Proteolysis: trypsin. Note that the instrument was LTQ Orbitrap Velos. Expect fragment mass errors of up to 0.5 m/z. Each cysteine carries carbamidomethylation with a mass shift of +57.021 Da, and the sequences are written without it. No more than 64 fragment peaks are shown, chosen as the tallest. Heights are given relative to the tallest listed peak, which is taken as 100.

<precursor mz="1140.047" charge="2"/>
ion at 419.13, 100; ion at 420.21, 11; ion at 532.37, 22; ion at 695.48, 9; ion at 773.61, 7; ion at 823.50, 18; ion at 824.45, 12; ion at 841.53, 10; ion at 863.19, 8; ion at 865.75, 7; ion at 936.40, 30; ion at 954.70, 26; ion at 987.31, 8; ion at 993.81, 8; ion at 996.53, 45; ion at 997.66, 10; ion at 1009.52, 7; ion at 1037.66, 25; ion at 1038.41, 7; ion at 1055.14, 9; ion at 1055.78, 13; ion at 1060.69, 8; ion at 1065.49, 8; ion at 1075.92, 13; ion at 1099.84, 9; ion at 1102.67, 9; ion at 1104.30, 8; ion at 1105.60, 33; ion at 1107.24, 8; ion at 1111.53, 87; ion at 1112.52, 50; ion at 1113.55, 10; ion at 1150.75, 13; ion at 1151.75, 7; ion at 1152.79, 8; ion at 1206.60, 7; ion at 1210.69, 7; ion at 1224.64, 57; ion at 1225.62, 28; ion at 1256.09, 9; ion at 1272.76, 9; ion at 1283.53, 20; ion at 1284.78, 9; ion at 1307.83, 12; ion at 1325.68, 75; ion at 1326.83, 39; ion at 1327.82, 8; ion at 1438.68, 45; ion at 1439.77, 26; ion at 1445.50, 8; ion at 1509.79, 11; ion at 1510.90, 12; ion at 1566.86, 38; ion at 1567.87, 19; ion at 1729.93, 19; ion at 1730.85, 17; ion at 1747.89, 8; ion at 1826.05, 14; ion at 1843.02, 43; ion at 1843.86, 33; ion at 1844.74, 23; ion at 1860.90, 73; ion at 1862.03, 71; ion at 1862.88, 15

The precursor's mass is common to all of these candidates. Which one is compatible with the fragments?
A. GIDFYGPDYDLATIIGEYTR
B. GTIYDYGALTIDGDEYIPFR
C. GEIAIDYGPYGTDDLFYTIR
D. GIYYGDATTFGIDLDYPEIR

The answer is B, GTIYDYGALTIDGDEYIPFR. Matched fragment ions of the b and y series: 6 for A, 21 for B, 2 for C and 6 for D.

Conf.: confident, 99%
Annotated peaks: [(419.13, "y3"), (532.37, "y4"), (695.48, "y5"), (824.45, "y6"), (996.53, "y8"), (1111.53, "y9"), (1224.64, "y10"), (1325.68, "y11"), (1438.68, "y12"), (1509.79, "y13"), (1566.86, "y14"), (1729.93, "y15"), (865.75, "y15^2+"), (841.53, "b8"), (954.70, "b9"), (1283.53, "b12"), (1747.89, "b16"), (1860.90, "b17"), (1206.60, "y10-H2O"), (1102.67, "y19-H2O^2+"), (823.50, "b8-H2O"), (936.40, "b9-H2O"), (420.21, "y3 M+1"), (997.66, "y8 M+1"), (1112.52, "y9 M+1"), (1225.62, "y10 M+1"), (1326.83, "y11 M+1"), (1439.77, "y12 M+1"), (1510.90, "y13 M+1"), (1567.87, "y14 M+1"), (1730.85, "y15 M+1"), (1862.03, "b17 M+1")]